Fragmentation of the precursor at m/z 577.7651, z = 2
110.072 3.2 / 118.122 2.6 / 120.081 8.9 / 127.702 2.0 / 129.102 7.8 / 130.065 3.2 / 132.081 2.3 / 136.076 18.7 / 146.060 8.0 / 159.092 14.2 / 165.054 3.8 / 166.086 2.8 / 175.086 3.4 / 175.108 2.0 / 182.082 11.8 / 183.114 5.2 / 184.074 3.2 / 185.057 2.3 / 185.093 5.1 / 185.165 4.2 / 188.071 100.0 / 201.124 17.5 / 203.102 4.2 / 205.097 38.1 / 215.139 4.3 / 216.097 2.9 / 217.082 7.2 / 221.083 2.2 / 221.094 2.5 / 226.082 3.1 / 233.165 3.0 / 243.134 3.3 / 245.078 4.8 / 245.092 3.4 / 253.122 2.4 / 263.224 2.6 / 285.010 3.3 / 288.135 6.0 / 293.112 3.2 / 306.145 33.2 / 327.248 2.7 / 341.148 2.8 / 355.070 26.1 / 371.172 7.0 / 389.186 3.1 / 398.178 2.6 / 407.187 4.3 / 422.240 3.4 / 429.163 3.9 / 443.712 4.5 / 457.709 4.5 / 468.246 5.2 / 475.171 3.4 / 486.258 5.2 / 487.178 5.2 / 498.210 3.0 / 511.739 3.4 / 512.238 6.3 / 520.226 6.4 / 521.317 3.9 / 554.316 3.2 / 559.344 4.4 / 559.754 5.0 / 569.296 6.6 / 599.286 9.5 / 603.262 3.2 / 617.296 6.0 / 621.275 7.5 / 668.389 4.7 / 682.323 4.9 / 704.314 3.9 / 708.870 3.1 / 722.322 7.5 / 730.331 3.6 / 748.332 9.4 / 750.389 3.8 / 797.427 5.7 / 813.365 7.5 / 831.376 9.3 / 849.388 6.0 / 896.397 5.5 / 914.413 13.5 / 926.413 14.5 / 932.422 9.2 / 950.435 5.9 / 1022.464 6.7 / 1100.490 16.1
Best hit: EVKEMMTTW
Assignment confidence: confident
Modifications: none | Calculated mass: 1153.5148 Da | Explained intensity: 32% | Backbone bonds with an ion: 6 of 8 | Source protein: Endoplasmic reticulum aminopeptidase 2 (ERAP2, Q6P179) | Location: 533-541 | Taxon: Homo sapiens
Assigned peaks: immonium W 159.092, a2 201.124, y1 205.097, y2-H2O 288.135, y2 306.145, y3-H2O 389.186, y3 407.187, b4-H2O 468.246, b4 486.258, y4-H2O 520.226, b5-H2O 599.286, b5 617.296, b6-H2O 730.331, b6 748.332, b7-H2O 831.376, b7 849.388, y7 926.413, b8-H2O 932.422, b8 950.435

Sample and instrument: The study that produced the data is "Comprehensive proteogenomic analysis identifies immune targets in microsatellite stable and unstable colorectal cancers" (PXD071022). The material is from Homo sapiens. Undigested sample; no protease applied. The instrument used was Orbitrap Ascend.